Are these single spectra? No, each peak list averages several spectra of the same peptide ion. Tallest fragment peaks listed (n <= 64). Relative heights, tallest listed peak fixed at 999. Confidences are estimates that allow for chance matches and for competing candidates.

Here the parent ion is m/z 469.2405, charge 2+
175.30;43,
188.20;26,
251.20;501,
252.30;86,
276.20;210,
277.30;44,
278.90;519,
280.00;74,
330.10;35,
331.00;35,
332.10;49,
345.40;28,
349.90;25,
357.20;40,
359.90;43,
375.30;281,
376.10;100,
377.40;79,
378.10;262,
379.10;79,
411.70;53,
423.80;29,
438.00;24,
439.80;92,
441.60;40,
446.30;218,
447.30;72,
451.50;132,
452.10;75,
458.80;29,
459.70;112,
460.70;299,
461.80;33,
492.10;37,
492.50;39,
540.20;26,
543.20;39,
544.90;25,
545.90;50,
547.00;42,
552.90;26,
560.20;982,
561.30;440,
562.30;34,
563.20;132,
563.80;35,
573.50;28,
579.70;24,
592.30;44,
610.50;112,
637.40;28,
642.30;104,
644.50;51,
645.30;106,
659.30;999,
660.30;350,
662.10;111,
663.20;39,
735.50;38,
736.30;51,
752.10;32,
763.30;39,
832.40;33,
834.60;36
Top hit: DYVNAVTR
Chance of being right: 99%
Not ruled out: -
Elemental formula: C40H64N12O14 | Calculated mass: 936.4665 Da | Backbone bonds with an ion: 6 of 7 | Order not shown by the fragments: D1-Y2
Ion assignments:
175.30;43 [n/a],
188.20;26 [n/a],
251.20;501 [a2],
252.30;86 [n/a],
276.20;210 [y2],
277.30;44 [n/a],
278.90;519 [b2],
280.00;74 [n/a],
330.10;35 [n/a],
331.00;35 [n/a],
332.10;49 [n/a],
345.40;28 [n/a],
349.90;25 [n/a],
357.20;40 [y3-18],
359.90;43 [n/a],
375.30;281 [y3],
376.10;100 [y3 13C],
377.40;79 [n/a],
378.10;262 [b3],
379.10;79 [b3 13C],
411.70;53 [n/a],
423.80;29 [n/a],
438.00;24 [n/a],
439.80;92 [n/a],
441.60;40 [n/a],
446.30;218 [y4],
447.30;72 [y4 13C],
451.50;132 [n/a],
452.10;75 [n/a],
458.80;29 [n/a],
459.70;112 [n/a],
460.70;299 [n/a],
461.80;33 [n/a],
492.10;37 [b4],
492.50;39 [n/a],
540.20;26 [n/a],
543.20;39 [y5-17],
544.90;25 [n/a],
545.90;50 [n/a],
547.00;42 [n/a],
552.90;26 [n/a],
560.20;982 [y5],
561.30;440 [y5 13C],
562.30;34 [n/a],
563.20;132 [b5],
563.80;35 [n/a],
573.50;28 [n/a],
579.70;24 [n/a],
592.30;44 [n/a],
610.50;112 [n/a],
637.40;28 [n/a],
642.30;104 [y6-17],
644.50;51 [n/a],
645.30;106 [b6-17],
659.30;999 [y6],
660.30;350 [y6 13C],
662.10;111 [b6],
663.20;39 [b6 13C],
735.50;38 [n/a],
736.30;51 [n/a],
752.10;32 [n/a],
763.30;39 [b7],
832.40;33 [n/a],
834.60;36 [n/a]

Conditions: Sample species: Escherichia coli. The data were collected using CID fragmentation. Low-resolution MS/MS; allow 0.5 m/z on fragment masses.